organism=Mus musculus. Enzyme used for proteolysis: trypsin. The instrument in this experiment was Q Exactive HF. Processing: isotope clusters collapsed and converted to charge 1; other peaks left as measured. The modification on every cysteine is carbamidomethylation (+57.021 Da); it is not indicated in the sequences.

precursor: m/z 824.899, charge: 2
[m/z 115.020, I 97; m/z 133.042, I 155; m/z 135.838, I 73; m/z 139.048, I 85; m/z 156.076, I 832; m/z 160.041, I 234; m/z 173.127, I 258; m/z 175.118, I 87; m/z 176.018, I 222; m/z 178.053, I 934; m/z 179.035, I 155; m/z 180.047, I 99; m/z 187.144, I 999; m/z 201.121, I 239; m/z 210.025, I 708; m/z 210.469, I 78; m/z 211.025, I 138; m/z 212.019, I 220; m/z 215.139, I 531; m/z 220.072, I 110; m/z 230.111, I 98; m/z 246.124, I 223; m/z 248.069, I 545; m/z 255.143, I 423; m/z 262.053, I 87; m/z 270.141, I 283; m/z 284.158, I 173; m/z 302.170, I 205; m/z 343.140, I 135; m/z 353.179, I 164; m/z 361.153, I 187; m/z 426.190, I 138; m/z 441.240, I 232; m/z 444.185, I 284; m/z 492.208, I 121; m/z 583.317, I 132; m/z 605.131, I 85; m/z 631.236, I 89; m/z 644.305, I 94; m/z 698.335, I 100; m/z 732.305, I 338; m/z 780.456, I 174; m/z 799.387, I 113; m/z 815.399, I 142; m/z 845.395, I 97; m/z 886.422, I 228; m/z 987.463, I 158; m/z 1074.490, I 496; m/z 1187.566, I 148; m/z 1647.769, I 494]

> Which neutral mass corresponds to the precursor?
It is 1647.783 Da, since (m/z − 1.00728) × 2 gives that value.

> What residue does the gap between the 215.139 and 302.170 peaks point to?
Observed 87.031, residue mass 87.032, matched to serine (S).

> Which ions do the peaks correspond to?
156.076 [y1 +H] | 255.143 [y2 +V] | 441.240 [y4 +SV] | 583.317 [y6 +AA] | 698.335 [y7 +D] | 799.387 [y8 +T] | 886.422 [y9 +S] | 987.463 [y10 +T] | 1074.490 [y11 +S] | 1187.566 [y12 +L] | 215.139 [b2 +TL] | 302.170 [b3 +S] | 284.158 [b3-H2O] | 444.185 [b4-H2O] | 644.305 [b6-H2O] | 187.144 [a2] | 173.127 [internal LS-CO] | 201.121 [internal LS] | 220.072 [internal SC-CO] | 230.111 [internal AAS] | 248.069 [internal SC] | 343.140 [internal LSC-H2O] | 361.153 [internal LSC] | 133.042 [imm. C(cam)]

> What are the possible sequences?
TLSCLSTSTDAASVVH
Chance of being right: 0.99
Other possibilities: -